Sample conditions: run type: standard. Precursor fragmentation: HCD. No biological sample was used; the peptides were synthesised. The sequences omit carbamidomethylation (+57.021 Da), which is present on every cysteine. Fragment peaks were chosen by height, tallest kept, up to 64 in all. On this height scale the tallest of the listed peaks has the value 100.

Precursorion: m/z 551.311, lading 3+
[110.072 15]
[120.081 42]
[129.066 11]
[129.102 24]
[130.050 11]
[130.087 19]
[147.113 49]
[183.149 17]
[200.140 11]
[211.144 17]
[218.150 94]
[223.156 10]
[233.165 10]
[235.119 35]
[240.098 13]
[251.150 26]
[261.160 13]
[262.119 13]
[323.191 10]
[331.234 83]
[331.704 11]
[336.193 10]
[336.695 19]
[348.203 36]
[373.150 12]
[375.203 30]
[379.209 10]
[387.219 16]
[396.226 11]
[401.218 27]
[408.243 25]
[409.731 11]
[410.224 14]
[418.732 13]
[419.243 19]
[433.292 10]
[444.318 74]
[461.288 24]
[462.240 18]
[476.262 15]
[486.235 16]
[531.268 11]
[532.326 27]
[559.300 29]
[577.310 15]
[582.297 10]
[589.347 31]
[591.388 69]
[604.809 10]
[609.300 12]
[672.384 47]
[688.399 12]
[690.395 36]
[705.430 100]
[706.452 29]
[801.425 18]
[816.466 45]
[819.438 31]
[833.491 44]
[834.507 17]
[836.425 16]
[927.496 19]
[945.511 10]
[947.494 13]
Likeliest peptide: LPHLAGTEQNFLLAK (99%)
Mods: none
Backbone bonds with an ion: 13 of 14
Measured neutral mass: 1650.911 Da
Order taken from the database: L1-P2
Fragment matches: 110.072 immonium H; 120.081 immonium F; 129.066 internal AG; 129.102 y1-H2O; 130.087 y1-NH3; 147.113 y1; 183.149 a2; 200.140 y2-H2O; 211.144 b2; 218.150 y2; 223.156 internal HL-CO; 233.165 internal FL-CO; 235.119 internal PH; 251.150 internal HL; 261.160 internal FL; 262.119 internal NF; 331.234 y3; 336.695 b7-H2O^2; 348.203 b3; 375.203 internal NFL; 379.209 internal HLAG; 401.218 b8-H2O^2; 410.224 b8^2; 419.243 internal PHLA; 433.292 a4; 444.318 y4; 461.288 b4; 476.262 internal PHLAG; 531.268 b10^2; 532.326 b5; 577.310 internal PHLAGT; 589.347 b6; 591.388 y5; 604.809 b11^2; 672.384 b7-H2O; 688.399 y6-NH3; 690.395 b7; 705.430 y6; 801.425 b8-H2O; 816.466 y7-NH3; 819.438 b8; 833.491 y7; 945.511 y8-NH3; 947.494 b9